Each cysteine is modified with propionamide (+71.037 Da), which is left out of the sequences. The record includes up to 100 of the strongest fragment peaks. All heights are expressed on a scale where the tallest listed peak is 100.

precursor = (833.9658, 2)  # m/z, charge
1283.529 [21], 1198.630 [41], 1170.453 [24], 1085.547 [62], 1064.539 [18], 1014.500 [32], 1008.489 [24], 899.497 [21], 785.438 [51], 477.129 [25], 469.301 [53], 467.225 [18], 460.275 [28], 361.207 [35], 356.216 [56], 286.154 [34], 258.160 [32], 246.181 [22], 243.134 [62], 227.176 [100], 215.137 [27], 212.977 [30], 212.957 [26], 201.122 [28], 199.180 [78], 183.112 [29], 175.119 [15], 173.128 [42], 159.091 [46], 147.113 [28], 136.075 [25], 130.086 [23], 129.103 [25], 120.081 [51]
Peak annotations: y(1) +K = 147.11; y(2) +V = 246.18; y(3) +D = 361.21; y(4) +V = 460.28; y(7) +PEV = 785.44; y(8) +N = 899.50; y(9) +D = 1014.50; y(10) +A = 1085.55; y(11) +I = 1198.63; b(2) +LL = 227.18; b(4) +LE = 469.30; y(1)-H2O = 129.10; y(1)-NH3 = 130.09; a(2) = 199.18; int(LE-CO) = 215.14; int(LE) = 243.13; int(LLE) = 356.22
Call: LLLEIADNPEVVDVK
Estimated confidence: 95%
Mods: none; Calculated monoisotopic mass: 1665.9189 Da; Error: -1.1 ppm; Matched intensity: 60%; Backbone bonds with an ion: 10 of 14; Protein match: Ankyrin repeat domain 44 (ANKRD44, A0ABI0P6T0); Protein positions: 701-715; Organism: Bos taurus; Measured neutral mass: 1665.917 Da; Residues the ladder does not order: L3-E4, P9-V11

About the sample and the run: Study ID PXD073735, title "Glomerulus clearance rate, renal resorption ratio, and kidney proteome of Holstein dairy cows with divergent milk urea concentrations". The sample was obtained from Bos taurus. Sample conditions: strain: German Holstein; material: kidney cortex and medulla; medium: total mixed ration, 15% crude protein. Cleaved with trypsin. The experiment used Q Exactive HF as its mass spectrometer.